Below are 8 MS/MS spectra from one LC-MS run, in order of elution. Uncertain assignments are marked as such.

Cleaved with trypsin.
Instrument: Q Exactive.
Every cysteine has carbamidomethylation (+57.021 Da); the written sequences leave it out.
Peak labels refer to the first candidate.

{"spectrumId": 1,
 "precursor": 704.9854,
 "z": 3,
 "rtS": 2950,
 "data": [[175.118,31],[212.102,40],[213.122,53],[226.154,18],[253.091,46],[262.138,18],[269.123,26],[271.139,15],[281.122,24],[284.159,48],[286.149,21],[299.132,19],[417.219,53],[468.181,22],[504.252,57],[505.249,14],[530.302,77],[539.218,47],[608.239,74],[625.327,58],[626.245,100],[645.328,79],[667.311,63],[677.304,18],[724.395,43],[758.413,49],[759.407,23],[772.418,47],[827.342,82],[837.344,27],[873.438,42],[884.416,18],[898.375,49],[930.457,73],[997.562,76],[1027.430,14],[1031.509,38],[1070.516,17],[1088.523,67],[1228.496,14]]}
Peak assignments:
175.118,y1
269.123,b2-NH3
286.149,b2
417.219,y3
504.252,y4
625.327,b5
667.311,y5
724.395,b6
827.342,y6
898.375,y7
1027.430,y8
1228.496,y10
Leading candidate: ERPIEVCSNEACYSQNR via the M+1 peak
Estimated probability: 90%

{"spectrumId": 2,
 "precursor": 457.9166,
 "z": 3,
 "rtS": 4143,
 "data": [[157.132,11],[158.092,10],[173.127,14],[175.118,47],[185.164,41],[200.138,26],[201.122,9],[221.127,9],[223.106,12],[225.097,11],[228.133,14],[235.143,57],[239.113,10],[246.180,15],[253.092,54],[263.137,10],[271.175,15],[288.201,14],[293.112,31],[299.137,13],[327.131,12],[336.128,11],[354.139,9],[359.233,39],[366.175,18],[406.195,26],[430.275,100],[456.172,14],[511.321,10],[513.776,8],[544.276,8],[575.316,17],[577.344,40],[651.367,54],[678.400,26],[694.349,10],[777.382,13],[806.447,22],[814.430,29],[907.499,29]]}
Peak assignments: nothing assigned
Leading candidate: none found

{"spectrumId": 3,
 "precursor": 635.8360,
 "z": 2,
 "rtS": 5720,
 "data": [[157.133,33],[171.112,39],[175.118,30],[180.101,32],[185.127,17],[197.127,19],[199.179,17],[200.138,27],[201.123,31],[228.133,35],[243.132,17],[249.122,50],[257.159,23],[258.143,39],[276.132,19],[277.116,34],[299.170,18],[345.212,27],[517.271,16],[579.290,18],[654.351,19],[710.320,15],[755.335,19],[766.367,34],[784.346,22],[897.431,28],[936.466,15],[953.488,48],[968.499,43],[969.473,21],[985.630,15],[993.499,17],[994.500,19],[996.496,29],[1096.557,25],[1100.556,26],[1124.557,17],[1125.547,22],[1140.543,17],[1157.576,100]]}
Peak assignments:
171.112,b2
257.159,y2-H2O
258.143,y2-NH3
579.290,y10^2+
784.346,b7
897.431,b8
936.466,y8-NH3
953.488,y8
968.499,a9
996.496,b9
1096.557,a10
1100.556,y9
1124.557,b10
1140.543,y10-NH3
1157.576,y10
Leading candidate: IGFSEVELVQK plus a sodium ion in place of a proton (+21.982 Da), site not determined
Estimated probability: 90%

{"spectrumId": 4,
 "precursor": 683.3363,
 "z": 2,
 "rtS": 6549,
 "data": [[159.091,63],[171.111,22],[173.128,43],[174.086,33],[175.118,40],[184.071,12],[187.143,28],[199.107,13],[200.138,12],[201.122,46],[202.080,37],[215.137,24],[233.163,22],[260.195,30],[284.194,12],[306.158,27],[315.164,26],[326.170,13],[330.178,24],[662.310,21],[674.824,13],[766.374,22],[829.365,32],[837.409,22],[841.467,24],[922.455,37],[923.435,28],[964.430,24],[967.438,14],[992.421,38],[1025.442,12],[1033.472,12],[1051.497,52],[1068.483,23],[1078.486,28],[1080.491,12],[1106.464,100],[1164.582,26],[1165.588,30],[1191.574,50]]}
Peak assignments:
174.086,a2
184.071,b2-H2O
202.080,b2
260.195,y2
315.164,b3
674.824,p-NH3^2+
829.365,b7
964.430,a8
992.421,b8
1051.497,y8
1106.464,b9
1164.582,y9
1165.588,y9 isotope
Leading candidate: NSIESYIYNIK with a sodium ion in place of a proton (+21.982 Da); the site is not settled
Estimated probability: 90%

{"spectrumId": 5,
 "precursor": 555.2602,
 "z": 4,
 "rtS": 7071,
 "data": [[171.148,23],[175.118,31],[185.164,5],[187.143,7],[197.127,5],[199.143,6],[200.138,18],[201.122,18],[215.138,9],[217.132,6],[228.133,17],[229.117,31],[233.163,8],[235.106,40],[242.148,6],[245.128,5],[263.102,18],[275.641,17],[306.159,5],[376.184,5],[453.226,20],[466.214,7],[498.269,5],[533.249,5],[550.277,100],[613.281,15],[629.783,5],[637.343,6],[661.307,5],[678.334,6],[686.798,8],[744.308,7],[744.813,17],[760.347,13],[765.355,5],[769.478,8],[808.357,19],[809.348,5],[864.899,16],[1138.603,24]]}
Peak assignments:
175.118,y1
200.138,a3
201.122,internal-LD-CO
217.132,internal-PF-CO
228.133,b3
229.117,internal-LD
235.106,internal-DF-CO
245.128,internal-PF
263.102,internal-DF
275.641,y4^2+
306.159,y2
376.184,internal-LDF
453.226,y3
533.249,y4-NH3
550.277,y4
661.307,y5-NH3
678.334,y5
686.798,y11^2+
744.308,y12^2+
808.357,y13^2+
864.899,y14^2+
Leading candidate: GGLDFLKDDENINSQPFMR + a sodium ion in place of a proton (+21.982 Da) (site open)
Estimated probability: 90%

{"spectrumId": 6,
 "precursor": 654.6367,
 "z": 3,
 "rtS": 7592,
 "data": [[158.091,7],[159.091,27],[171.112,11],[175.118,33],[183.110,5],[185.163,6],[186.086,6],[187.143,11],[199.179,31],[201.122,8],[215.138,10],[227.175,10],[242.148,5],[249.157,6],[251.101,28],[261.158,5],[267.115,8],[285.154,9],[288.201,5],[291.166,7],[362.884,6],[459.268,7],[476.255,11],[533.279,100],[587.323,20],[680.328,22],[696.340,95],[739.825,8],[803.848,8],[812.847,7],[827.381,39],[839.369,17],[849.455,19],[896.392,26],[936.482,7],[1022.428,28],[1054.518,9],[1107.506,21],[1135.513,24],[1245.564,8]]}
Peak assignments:
158.091,y1-NH3
159.091,immonium W
171.112,b2
175.118,y1
186.086,internal-NA
285.154,b3
476.255,y4
533.279,y5
696.340,y6
739.825,y13^2+
803.848,y14^2+
827.381,y7
839.369,y15^2+
896.392,y16^2+
1022.428,b10
1054.518,y10
1107.506,a11
1135.513,b11
Leading candidate: GLNAQWTDGGLMYGGPFR, carrying a sodium ion in place of a proton (+21.982 Da) at an undetermined site
Estimated probability: 90%

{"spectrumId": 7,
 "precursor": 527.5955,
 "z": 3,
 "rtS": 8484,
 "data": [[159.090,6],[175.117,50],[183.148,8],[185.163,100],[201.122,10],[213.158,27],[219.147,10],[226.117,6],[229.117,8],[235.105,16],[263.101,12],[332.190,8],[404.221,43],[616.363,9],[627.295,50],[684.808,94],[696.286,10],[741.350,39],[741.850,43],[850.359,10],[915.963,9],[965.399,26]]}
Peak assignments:
175.117,y1
185.163,a2
201.122,internal-LD-CO
213.158,b2
229.117,internal-LD
235.105,internal-DF-CO
263.101,internal-DF
404.221,y3
627.295,y10^2+
684.808,y11^2+
696.286,y6-NH3
741.350,y12^2+
741.850,y12^2+ isotope
Leading candidate: VLDFVFFATDTQR with a sodium ion in place of a proton (+21.982 Da) (unlocalised)
Estimated probability: 40%

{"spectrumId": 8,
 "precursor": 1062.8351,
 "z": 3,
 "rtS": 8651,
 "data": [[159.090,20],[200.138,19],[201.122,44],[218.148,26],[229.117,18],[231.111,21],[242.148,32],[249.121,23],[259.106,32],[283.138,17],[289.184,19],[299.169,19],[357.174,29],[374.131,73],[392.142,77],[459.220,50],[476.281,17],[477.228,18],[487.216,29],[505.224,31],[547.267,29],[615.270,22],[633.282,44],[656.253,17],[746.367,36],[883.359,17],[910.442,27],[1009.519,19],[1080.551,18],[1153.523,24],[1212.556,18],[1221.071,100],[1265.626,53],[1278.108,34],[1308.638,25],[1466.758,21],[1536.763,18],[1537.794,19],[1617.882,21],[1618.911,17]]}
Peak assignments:
200.138,y2-H2O
201.122,y2-NH3
218.148,y2
229.117,internal-DI
242.148,internal-IQ
249.121,a2
259.106,b2-H2O
289.184,y3
299.169,internal-NIA
357.174,internal-DIQ
374.131,b3-H2O
392.142,b3
477.228,a4
487.216,b4-H2O
505.224,b4
547.267,y5
615.270,b5-H2O
633.282,b5
746.367,b6
910.442,y8
1009.519,y9
1080.551,y10
1212.556,y23-NH3^2+
1221.071,y23^2+
1265.626,y12
1536.763,y15
Leading candidate: EFDIQIPDDQAENIATVGQAVSYIEEAKA, carrying a sodium ion in place of a proton (+21.982 Da) at an undetermined site
Estimated probability: 40%